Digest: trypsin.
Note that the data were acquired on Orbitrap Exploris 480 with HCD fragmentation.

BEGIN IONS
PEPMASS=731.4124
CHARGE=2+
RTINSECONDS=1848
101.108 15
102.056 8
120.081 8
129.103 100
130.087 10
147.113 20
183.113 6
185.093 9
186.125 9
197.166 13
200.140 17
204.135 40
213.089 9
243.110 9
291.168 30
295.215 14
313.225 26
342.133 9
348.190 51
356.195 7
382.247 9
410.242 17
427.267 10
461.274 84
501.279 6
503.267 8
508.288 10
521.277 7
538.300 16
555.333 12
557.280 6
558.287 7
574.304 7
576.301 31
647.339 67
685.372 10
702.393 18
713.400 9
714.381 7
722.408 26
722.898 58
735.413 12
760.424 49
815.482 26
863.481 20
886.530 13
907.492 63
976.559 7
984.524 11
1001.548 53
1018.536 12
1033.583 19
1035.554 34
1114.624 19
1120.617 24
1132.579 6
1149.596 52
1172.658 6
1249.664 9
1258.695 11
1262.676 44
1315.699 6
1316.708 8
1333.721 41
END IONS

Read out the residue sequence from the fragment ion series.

The precursor is at m/z 731.4124, its charge is 2+, and its neutral mass is 1460.810 Da.

y ions, from the C-terminus, starting at water plus a proton (19.018):
y1 147.113: +128.095 = K
y2 204.135: +57.022 = G
y3 291.168: +87.033 = S
y4 348.190: +57.022 = G
y5 461.274: +113.084 = L/I
y6 576.301: +115.027 = D
y7 647.339: +71.038 = A
y8 760.424: +113.085 = L/I
y9 907.492: +147.068 = F
y10 1035.554: +128.062 = Q
y11 1149.596: +114.042 = N
y12 1262.676: +113.080 = L/I
y13 1333.721: +71.045 = A
Beyond the last y ion, up to the whole peptide (MH+): 128.10 = K

b series, N-terminal residue first, counted from a proton (1.007):
b2 200.140: +199.133 = possibly A + K
b3 313.225: +113.085 = L/I
b4 427.267: +114.042 = N
b5 555.333: +128.066 = Q
b6 702.393: +147.060 = F
b7 815.482: +113.089 = L/I
b? 1001.548: +186.066 = possibly W, or A + D, or E + G
b? 1114.624: +113.076 = L/I
b? 1258.695: +144.071 = possibly G + S
b? 1315.699: +57.004 = G
Between the last b ion and the whole peptide (MH+ - H2O): 128.11 = K

The peptide comes out as KALNQFIADLGSGK, calculated mass 1460.799 Da. Note that the steps do not separate L from I.

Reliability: 0.99
Annotation:
129.103 y1-H2O
461.274 y5
647.339 y7
907.492 y9
722.898 p-NH3²⁺
1001.548 b9
1149.596 y11
348.190 y4
760.424 y8
1262.676 y12
1333.721 y13
204.135 y2
1035.554 y10
576.301 y6
291.168 y3
313.225 b3
722.408 p-H2O²⁺
815.482 b7
147.113 y1
1114.624 b10
702.393 b6
200.140 b2
410.242 b4-NH3
538.300 b5-NH3
101.108 a1
295.215 b3-H2O
555.333 b5
1258.695 b12
984.524 b9-NH3
685.372 b6-NH3
427.267 b4
130.087 y1-NH3
243.110 NQ internal
186.125 y2-H2O
1316.708 b13 isotope
503.267 LNQF internal
120.081 imm. F
356.195 LNQ internal
558.287 y6-H2O
1315.699 b13
501.279 b9²⁺
1132.579 y11-NH3
183.113 b2-NH3
Looks chimeric with: DPESGIQNLGLYR/2 at m/z 731.38, with b2 213.089, b3 342.133, y4 508.288, y6 735.413, y7 863.481, y8 976.559, y9 1033.583, y10 1120.617, y11 1249.664